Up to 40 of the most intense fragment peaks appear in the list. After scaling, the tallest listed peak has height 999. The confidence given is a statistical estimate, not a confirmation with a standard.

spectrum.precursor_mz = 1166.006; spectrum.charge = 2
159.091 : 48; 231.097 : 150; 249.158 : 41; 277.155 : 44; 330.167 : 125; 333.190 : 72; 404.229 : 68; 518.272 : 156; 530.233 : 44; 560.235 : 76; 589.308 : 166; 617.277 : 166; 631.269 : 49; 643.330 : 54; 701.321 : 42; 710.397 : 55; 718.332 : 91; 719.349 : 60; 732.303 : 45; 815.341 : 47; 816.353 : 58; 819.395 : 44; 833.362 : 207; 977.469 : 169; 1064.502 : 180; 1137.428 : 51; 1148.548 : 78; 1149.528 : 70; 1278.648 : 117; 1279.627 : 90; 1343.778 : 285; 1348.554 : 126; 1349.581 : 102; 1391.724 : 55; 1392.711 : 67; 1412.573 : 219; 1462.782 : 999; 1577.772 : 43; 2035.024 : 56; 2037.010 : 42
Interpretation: TEVIEEAFPGM[+15.9949]FMDTPEDEK, probability 65%; alternatively TEVIEEAFPGMFM[+15.9949]DTPEDEK, probability 25%
The fragments leave the site open.
Taxon: Homo sapiens
Fragment ions for the first candidate: b2 = 231.097, b3 = 330.167, y5 = 617.277, y6 = 718.332, y7-H2O = 815.341, y7 = 833.362, b12-H2O = 1349.581, y12 = 1412.573

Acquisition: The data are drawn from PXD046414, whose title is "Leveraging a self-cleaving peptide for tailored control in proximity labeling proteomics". The analysed material came from Homo sapiens. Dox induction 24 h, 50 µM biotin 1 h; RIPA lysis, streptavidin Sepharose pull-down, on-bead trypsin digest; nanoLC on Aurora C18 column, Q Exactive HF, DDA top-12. Recorded for this sample: material: cells; extract: streptavidin pull-down of biotinylated proteins. The sample was digested using trypsin. Run on Q Exactive HF. Charge deconvolution was applied to those fragments whose charge was readable.